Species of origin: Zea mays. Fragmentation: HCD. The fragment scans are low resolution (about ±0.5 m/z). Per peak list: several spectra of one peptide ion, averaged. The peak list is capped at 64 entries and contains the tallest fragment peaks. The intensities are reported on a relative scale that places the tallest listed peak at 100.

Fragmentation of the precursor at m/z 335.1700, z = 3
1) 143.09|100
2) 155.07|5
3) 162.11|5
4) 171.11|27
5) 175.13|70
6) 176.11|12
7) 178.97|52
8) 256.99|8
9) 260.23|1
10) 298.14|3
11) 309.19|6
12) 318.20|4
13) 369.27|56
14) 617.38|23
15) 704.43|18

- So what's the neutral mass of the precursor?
  Applying (m/z − 1.00728) × 3 yields 1002.488 Da.

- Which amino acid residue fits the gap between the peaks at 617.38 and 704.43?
  The residue matching the gap of 87.05 is serine (S), residue mass 87.03.

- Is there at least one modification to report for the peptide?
  No reportable modification.

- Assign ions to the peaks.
  143.09 a2, 171.11 b2, 175.13 y1, 318.20 b6^2, 369.27 y3, 617.38 y5, 704.43 y6

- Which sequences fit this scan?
    AVESFTGHR, 99%

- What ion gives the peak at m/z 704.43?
  m/z 704.43 is y6: the last 6 residues (SFTGHR), charge 1+.

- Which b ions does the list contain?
  b2 and b6.